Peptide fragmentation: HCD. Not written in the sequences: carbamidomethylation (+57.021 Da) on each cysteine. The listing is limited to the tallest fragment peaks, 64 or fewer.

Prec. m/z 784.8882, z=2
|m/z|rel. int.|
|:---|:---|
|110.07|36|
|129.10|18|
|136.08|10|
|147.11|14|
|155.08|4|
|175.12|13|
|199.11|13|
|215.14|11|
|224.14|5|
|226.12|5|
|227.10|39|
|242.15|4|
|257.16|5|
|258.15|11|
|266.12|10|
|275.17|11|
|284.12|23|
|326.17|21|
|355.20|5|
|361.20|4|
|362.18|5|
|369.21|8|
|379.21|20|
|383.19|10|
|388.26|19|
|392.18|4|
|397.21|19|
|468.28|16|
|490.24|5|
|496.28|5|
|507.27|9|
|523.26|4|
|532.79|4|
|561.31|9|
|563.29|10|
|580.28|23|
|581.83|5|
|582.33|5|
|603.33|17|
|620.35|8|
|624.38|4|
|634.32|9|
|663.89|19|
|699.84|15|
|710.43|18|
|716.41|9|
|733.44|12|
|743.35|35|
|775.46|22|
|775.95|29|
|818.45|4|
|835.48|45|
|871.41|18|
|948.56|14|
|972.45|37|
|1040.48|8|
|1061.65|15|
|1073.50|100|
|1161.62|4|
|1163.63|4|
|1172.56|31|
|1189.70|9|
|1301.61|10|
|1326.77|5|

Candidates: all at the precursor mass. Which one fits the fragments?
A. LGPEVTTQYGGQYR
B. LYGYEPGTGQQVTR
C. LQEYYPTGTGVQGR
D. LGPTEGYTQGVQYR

A
Matched b and y ions per candidate: 12 for A, 1 for B, 2 for C and 4 for D.

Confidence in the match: secure
Peak assignments: 175.12 [y(1)+], 523.26 [y(4)+], 580.28 [y(5)+], 743.35 [y(6)+], 871.41 [y(7)+], 972.45 [y(8)+], 1073.50 [y(9)+], 1172.56 [y(10)+], 1301.61 [y(11)+], 699.84 [y(12)++], 397.21 [b(4)+], 496.28 [b(5)+], 369.21 [a(4)+], 468.28 [a(5)+], 284.12 [int(GPE)], 326.17 [int(PEV)], 383.19 [int(GPEV)], 136.08 [Y immonium]